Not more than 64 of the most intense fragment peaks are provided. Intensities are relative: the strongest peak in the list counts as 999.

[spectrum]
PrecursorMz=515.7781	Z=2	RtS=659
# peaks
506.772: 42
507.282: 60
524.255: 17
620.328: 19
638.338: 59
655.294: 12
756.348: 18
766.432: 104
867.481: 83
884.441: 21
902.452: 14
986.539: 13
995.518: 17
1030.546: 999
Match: YTKMMTKK (99%)
Calculated mass: 1029.5351 Da | Precursor error: +6.3 ppm | Intensity explained: 93% | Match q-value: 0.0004 | Species: Homo sapiens | Neutral mass: 1029.542 Da
Assignments: 1030.546 = precursor, 766.432 = y6, 867.481 = y7, 638.338 = y5, 506.772 = precursor-18(2+), 884.441 = b7, 620.328 = y5-18, 756.348 = b6, 524.255 = b4, 655.294 = b5

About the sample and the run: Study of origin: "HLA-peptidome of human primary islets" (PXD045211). Taxon: Homo sapiens. Islets lysed by bead beating in IGEPAL buffer; HLA-I complexes immunoprecipitated with W6/32 beads, peptides acid-eluted, 5 kDa filtered, C18 cleaned; nanoElute Aurora C18 60 min gradient on timsTOF SCP, DDA-PASEF. Sample details: material: pancreatic islets; clinical group: non-diabetic donor; treatment: none (untreated); extract: HLA class I-bound peptides (W6/32 immunoprecipitation). No protease digestion was performed before the peptides were measured. These spectra were measured on timsTOF SCP.